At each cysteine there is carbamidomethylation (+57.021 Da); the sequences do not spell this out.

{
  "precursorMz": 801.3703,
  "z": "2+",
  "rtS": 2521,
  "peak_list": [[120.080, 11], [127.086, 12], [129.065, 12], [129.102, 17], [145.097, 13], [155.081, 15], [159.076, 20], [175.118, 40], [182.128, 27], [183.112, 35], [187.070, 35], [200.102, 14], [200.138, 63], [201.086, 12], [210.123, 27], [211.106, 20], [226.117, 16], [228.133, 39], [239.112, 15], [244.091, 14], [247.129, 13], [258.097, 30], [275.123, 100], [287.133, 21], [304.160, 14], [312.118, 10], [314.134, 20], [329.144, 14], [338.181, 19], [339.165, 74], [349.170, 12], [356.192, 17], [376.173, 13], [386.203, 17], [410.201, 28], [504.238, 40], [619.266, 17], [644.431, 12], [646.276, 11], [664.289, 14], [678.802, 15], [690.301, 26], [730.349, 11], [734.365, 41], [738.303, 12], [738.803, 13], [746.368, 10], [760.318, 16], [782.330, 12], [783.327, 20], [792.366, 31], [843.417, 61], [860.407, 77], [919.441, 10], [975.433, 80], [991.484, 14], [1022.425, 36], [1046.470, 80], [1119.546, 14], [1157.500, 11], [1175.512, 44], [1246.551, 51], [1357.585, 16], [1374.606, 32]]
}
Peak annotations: y1 175.118; y2 304.160; y4 504.238; y5 619.266; y6 690.301; y8 860.407; y9 975.433; y10 1046.470; y11 1175.512; y12 1246.551; y13 1374.606; b2 228.133; b3 356.192; y2-17 287.133; y11-18 1157.500; y13-17 1357.585; y13-18^2 678.802; b2-18 210.123; b2-17 211.106; b3-18 338.181; b3-17 339.165; b4-17 410.201; b8-17 782.330; a2 200.138; precursor-18^2 792.366; internal AD-28 159.076; internal AD 187.070; internal QA 200.102; internal AE 201.086; internal ADG 244.091; internal QAE 329.144
Putative peptide: QVQAEADGLADAEER
Match probability: 99%
Elemental formula: C64H104N20O28; Theoretical neutral mass: 1600.7329 Da; Cleavages seen: 11 of 14; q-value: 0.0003; Source protein: Myosin-4 (Myh4, Q5SX39); Taxon: Mus musculus; Measured neutral mass: 1600.726 Da; Order not fixed by the main ion series: Q1-V2, G8-L9, A12-E13

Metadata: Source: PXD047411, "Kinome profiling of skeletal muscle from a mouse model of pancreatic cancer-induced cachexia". Sample origin: Mus musculus. The study examines how pancreatic cancer-induced cachexia changes the active kinome of skeletal muscle. Mice received orthotopic pancreatic cancer cells or a sham surgery. Quadriceps muscle was collected when tumour-bearing mice showed cachexia and was profiled by kinase inhibitor bead enrichment and LC-MS/MS. Sample conditions: strain: C57BL/6J; material: quadriceps muscle; extract: multiplexed kinase inhibitor bead enrichment. Digestion was done with trypsin. Data were collected with HCD fragmentation on Q Exactive HF.